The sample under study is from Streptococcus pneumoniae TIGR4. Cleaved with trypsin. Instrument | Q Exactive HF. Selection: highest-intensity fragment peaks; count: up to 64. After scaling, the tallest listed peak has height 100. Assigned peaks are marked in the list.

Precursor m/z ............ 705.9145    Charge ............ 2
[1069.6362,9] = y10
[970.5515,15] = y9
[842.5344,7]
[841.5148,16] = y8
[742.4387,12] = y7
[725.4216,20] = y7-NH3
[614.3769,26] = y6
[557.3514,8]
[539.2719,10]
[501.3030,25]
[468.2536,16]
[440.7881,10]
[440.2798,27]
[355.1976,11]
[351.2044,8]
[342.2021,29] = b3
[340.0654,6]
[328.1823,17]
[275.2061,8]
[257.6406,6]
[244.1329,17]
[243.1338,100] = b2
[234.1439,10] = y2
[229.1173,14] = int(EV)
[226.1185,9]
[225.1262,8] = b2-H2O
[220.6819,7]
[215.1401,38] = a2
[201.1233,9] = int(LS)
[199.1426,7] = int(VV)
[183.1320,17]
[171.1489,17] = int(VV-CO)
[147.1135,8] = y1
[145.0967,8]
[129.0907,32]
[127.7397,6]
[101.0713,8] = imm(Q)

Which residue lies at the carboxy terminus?
Lysine, K.

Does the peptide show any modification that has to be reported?
The answer is no.

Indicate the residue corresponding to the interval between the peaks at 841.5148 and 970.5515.
Gap: 129.0367 | Match: glutamate (E) | Residue mass: 129.0426

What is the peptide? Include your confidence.
LEVVEVQGPILSK - almost certain